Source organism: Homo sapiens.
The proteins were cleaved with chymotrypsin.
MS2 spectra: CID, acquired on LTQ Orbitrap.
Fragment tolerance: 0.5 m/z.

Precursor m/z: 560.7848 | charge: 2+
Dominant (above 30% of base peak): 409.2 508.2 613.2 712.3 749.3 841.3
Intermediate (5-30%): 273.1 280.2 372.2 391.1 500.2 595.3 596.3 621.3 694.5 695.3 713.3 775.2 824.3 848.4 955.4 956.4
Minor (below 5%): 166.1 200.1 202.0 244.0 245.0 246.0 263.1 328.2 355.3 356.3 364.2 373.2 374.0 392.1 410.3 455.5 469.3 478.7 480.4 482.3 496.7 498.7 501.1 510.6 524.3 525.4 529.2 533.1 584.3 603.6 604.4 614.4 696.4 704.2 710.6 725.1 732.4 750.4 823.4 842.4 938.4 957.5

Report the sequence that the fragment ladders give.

The precursor is at m/z 560.7848, its charge is 2+, and its neutral mass is 1119.555 Da.

y ladder as read from the C-terminus, with water plus a proton (19.018) as the base:
y1 166.1: +147.1 = F
y2 280.2: +114.1 = N
y3 409.2: +129.0 = E
y4 508.2: +99.0 = V
y5 621.3: +113.1 = L/I
y6 749.3: +128.0 = K/Q
y7 848.4: +99.1 = V
Delta (MH+ - last y): 272.2 = a gap that this step does not resolve

b series, N-terminal end first, starting from the mass of a proton (1.007):
b2 202.0: +201.0 = maybe N + S; order not shown
b3 273.1: +71.1 = A
b4 372.2: +99.1 = V
b5 500.2: +128.0 = K/Q
b6 613.2: +113.0 = L/I
b7 712.3: +99.1 = V
b8 841.3: +129.0 = E
b9 955.4: +114.1 = N
Delta (MH+ - H2O - last b): 147.2 = F

What the steps support is {201.0}AV(K/Q)LVENF; they leave the rest open. I and L are not distinguished.

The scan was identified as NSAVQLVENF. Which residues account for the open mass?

- NS: calculated 201.075, observed 201.0
Total: 1119.556 Da calculated, 1119.555 Da from the precursor.

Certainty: very strong, 99%
Matched peaks:
166.1 y1
202.0 b2
245.0 a3
263.1 y2-NH3
273.1 b3
280.2 y2
372.2 b4
373.2 b4 isotope
391.1 y3-H2O
409.2 y3
410.3 y3 isotope
482.3 b5-H2O
500.2 b5
501.1 b5 isotope
508.2 y4
595.3 b6-H2O
596.3 b6-NH3
613.2 b6
614.4 b6 isotope
621.3 y5
694.5 b7-H2O
695.3 b7-NH3
696.4 b7-NH3 isotope
712.3 b7
713.3 b7 isotope
732.4 y6-NH3
749.3 y6
750.4 y6 isotope
823.4 b8-H2O
824.3 b8-NH3
841.3 b8
842.4 b8 isotope
848.4 y7
938.4 b9-NH3
955.4 b9